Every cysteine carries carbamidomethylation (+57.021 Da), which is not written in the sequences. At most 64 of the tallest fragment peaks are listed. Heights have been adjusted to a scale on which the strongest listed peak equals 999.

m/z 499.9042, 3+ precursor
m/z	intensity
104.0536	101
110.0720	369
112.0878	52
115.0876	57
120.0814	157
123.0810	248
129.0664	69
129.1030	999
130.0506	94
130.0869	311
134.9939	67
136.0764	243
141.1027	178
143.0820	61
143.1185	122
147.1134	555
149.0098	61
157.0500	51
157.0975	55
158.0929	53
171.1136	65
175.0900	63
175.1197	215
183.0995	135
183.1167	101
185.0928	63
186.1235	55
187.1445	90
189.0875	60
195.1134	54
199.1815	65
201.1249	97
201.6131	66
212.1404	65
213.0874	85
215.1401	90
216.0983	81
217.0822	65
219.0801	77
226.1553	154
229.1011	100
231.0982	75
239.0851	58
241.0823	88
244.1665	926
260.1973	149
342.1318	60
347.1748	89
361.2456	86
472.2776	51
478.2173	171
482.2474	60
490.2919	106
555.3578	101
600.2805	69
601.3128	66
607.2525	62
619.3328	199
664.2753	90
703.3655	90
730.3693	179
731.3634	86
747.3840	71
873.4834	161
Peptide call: KM[Oxidation]AMEGSQEETLK
Match confidence: moderate, 80%
Could also be: KMAM[Oxidation]EGSQEETLK (very weak, 20%)
Same sequence; the site is what is uncertain.
Fragment assignments under the best match: M immonium = 104.0536 | y1-18 = 129.1030 | y1-17 = 130.0869 | y1 = 147.1134 | b2-64 = 212.1404 | b4-17^2 = 231.0982 | y2 = 260.1973 | b3 = 347.1748 | y3 = 361.2456 | y4-18 = 472.2776 | b4 = 478.2173 | y4 = 490.2919 | b6-64 = 600.2805 | y5-18 = 601.3128 | b5 = 607.2525 | y5 = 619.3328 | b6 = 664.2753 | y6-17 = 730.3693 | y6 = 747.3840

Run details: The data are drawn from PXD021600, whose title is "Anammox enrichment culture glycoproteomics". Organisms in this study: Candidatus Kuenenia stuttgartensis and Candidatus Brocadia sapporoensis. Conditions of this sample: material: enrichment culture biomass. Digest: trypsin. Fragmentation was carried out by HCD, with Q Exactive as the instrument.